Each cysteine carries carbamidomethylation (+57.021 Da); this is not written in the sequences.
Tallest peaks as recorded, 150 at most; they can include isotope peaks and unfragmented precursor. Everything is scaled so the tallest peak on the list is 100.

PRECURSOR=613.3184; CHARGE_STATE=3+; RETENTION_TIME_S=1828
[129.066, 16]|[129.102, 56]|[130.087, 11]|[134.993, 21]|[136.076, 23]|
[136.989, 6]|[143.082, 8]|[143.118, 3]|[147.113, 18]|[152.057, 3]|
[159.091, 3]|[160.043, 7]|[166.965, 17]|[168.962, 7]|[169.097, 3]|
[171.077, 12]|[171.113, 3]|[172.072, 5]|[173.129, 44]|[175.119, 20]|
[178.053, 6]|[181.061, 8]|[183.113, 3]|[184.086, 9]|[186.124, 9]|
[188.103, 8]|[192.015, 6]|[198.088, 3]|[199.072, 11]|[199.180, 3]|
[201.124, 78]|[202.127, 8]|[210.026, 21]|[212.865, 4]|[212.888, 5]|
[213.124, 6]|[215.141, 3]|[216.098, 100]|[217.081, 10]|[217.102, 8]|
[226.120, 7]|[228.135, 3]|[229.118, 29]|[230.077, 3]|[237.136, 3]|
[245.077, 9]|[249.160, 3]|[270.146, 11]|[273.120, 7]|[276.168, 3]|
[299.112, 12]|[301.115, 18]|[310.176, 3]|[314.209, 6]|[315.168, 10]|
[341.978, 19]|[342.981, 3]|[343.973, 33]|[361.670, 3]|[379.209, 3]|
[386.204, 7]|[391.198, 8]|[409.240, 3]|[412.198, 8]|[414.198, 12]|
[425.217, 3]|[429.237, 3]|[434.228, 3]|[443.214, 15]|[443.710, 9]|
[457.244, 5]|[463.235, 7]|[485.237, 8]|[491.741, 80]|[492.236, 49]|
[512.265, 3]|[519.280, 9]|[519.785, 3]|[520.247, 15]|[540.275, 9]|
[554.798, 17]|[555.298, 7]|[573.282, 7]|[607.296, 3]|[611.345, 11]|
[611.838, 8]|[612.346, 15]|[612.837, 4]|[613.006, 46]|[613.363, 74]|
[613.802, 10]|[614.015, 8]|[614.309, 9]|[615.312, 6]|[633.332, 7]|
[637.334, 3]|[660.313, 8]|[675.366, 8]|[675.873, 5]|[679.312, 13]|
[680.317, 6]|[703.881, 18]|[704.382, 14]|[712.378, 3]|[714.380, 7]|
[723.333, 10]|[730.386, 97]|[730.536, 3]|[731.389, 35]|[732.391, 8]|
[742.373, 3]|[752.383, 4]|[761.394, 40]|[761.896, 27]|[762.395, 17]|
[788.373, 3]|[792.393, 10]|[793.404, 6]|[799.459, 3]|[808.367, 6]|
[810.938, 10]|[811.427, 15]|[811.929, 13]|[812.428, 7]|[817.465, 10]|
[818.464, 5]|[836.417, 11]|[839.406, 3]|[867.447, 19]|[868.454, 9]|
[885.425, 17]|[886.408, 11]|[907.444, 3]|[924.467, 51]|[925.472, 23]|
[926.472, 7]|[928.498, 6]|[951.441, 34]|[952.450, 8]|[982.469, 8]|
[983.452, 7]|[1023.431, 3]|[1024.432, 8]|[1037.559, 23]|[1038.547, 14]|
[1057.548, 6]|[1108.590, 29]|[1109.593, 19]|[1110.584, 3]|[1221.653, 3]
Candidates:
#1 KEVTDEIVKEFM[Oxidation]TPR (90%)
Modified residues: oxidation on M12
Molecular formula: C80H132N20O27S
Calculated monoisotopic mass: 1836.9292 Da
Error: +2.3 ppm
Bonds covered: 5 of 14
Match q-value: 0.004
Neutral mass: 1836.933 Da
Stretches of unproven order: K1-D5, E6-I7, K9-F11, M12-P14
Fragment ions:
y7+: 924.467
y7+ iso1: 925.472
y1+: 175.119
y4+: 520.247
b5+: 573.282
y7+ iso2: 926.472
y10++: 633.332
y8++: 512.265
y7-NH3+: 907.444

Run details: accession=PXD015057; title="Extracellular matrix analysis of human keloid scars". The sample under study is from Homo sapiens. Sample conditions: material: dermis (de-epithelialized skin); extract: 0.5 M sodium chloride (loosely bound ECM fraction). Digestion: trypsin. Note that the instrument was Q Exactive.